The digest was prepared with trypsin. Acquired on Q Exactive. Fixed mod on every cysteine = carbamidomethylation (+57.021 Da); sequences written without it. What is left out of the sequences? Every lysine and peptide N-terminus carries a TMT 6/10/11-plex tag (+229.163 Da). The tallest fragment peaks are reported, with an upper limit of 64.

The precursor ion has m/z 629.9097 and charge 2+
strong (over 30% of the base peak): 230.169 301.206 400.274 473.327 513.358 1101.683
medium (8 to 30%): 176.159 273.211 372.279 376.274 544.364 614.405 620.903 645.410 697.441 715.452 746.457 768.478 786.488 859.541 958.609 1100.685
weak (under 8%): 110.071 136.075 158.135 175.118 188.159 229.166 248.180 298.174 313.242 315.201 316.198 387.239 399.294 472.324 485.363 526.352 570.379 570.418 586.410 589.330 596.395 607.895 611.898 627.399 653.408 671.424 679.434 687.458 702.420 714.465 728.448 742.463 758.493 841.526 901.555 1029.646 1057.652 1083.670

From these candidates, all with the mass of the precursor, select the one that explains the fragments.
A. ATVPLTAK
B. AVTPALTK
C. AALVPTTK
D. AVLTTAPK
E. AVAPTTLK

The answer is AVLTTAPK, option D. Counting the matched b and y ions gives 4 for A, 6 for B, 3 for C, 13 for D and 5 for E.

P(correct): 99%
Peaks accounted for:
m/z 230.169: tag ion
m/z 273.211: a1
m/z 301.206: b1
m/z 372.279: a2
m/z 376.274: y1
m/z 400.274: b2
m/z 473.327: y2
m/z 485.363: a3
m/z 513.358: b3
m/z 526.352: y3-H2O
m/z 544.364: y3
m/z 586.410: a4
m/z 596.395: b4-H2O
m/z 614.405: b4
m/z 620.903: precursor-H2O++
m/z 627.399: y4-H2O
m/z 645.410: y4
m/z 687.458: a5
m/z 697.441: b5-H2O
m/z 715.452: b5
m/z 728.448: y5-H2O
m/z 746.457: y5
m/z 758.493: a6
m/z 768.478: b6-H2O
m/z 786.488: b6
m/z 841.526: y6-H2O
m/z 859.541: y6
m/z 958.609: y7